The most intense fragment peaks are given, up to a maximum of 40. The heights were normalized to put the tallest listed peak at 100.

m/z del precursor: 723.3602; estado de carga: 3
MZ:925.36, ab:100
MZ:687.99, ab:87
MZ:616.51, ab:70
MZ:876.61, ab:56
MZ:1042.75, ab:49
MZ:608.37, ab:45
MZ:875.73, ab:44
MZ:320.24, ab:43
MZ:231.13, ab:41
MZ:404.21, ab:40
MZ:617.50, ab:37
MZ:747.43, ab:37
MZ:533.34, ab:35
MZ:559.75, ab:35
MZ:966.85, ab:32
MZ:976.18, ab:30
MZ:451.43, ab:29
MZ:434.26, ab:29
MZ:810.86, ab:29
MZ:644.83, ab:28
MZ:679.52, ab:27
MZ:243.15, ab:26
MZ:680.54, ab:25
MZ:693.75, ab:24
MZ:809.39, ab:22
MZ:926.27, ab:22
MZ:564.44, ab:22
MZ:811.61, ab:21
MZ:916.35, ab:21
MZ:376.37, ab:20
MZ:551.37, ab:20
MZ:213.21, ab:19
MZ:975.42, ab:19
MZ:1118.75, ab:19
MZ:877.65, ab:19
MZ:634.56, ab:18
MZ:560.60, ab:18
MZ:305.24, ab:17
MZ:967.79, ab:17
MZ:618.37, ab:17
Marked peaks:
* 320.24 = y3 +TEA
* 809.39 = y7
* 434.26 = b1 +[iTRAQ8plex]-E
* 533.34 = b2 +V
* 747.43 = b4 +TL
* 876.61 = b5 +E
* 1118.75 = b7 +NQ
* 616.51 = b8++ +L
* 810.86 = b11++ +QNM[Oxidation]
* 875.73 = b12++ +E
* 925.36 = b13++ +V
* 975.42 = b14++ +T
* 877.65 = b5 iso1
Assignment: [iTRAQ8plex]-EVTLENQLQNM[Oxidation]EVTEA (99%)
Modifications: an iTRAQ 8-plex tag on the N-terminus and oxidation on M11
Precursor error: -1.5 ppm
Matched intensity: 40%
Cleavages seen: 11 of 15
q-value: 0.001
Protein: Serine--tRNA ligase, cytoplasmic (Sars1, Q6P799)
Position in protein: 497-512
Residues whose order the peaks leave open: T3-L4, N6-Q7, N10-M11, E15-A16

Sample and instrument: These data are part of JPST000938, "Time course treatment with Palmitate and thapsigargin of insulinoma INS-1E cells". Organism(s): Rattus rattus. The sample: material: INS-1E insulinoma cells; strain: INS-1E. The digesting enzyme was trypsin. Fragment spectra were generated by CID and measured on LTQ Orbitrap Velos. Expect fragment mass errors of up to 0.5 m/z.